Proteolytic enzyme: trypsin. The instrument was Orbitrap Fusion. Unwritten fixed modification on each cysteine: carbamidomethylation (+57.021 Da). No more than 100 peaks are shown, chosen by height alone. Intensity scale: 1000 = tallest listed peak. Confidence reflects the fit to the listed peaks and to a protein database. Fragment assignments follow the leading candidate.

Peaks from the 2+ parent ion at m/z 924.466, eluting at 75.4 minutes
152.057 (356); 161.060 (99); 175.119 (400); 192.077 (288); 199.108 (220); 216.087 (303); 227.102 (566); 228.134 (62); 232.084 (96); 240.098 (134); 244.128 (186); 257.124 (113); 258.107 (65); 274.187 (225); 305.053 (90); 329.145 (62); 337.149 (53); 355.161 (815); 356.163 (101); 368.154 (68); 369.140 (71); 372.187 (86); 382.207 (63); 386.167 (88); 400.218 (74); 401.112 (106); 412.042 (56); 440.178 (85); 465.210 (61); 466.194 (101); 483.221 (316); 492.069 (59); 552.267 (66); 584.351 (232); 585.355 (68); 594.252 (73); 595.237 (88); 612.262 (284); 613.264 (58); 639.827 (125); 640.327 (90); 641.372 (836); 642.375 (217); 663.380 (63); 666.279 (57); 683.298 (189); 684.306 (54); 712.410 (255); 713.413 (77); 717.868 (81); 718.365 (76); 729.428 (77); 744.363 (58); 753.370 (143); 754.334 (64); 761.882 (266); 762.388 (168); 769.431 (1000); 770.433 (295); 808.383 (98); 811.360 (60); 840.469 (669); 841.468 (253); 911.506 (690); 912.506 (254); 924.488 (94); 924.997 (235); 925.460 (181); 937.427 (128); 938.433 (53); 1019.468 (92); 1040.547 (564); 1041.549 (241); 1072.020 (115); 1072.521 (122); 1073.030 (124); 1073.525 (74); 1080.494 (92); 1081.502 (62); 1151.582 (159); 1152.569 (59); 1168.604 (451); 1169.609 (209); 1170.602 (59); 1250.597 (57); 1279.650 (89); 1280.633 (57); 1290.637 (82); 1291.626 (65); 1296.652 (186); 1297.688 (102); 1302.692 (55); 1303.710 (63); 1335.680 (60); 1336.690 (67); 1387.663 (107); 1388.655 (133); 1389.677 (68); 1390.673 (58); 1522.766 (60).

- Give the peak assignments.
  175.119 y1
274.187 y2
584.351 y5
641.372 y6
712.410 y7
769.431 y8
840.469 y9
911.506 y10
1040.547 y11
1168.604 y12
1522.766 y15
761.882 y15++
552.267 b5
808.383 b7
937.427 b8
1151.582 y12-NH3
1279.650 y13-NH3
639.827 y13-H2O++
753.370 y15-NH3++
199.108 TP internal
227.102 PE internal
240.098 EQ-H2O internal
257.124 QQ internal
258.107 EQ internal
329.145 QEA internal
337.149 PEQ-H2O internal
355.161 PEQ internal
368.154 EQQ-H2O internal
386.167 EQQ internal
483.221 PEQQ internal
612.262 PEQQE internal
683.298 PEQQEA internal
356.163 PEQ internal 13C
585.355 y5 13C
613.264 PEQQE internal 13C
640.327 y13-H2O++ 13C
642.375 y6 13C
684.306 PEQQEA internal 13C
713.413 y7 13C
762.388 y15++ 13C
770.433 y8 13C
841.468 y9 13C
912.506 y10 13C
938.433 b8 13C
1041.549 y11 13C
1169.609 y12 13C
1170.602 y12 13C2

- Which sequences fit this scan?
  [-17.0265]-QLTPEQQEAAGAGPNVVR, 99%

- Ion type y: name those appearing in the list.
  y1, y2, y5, y6, y7, y8, y9, y10, y11, y12 and y15.

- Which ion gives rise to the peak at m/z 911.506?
  You are looking at y10 at m/z 911.506, which corresponds to the last 10 residues (AAGAGPNVVR), charge 1+.

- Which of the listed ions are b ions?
  b5, b7 and b8.

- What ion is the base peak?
  Peak at m/z 769.431, assigned y8: the last 8 residues (GAGPNVVR), charge 1+.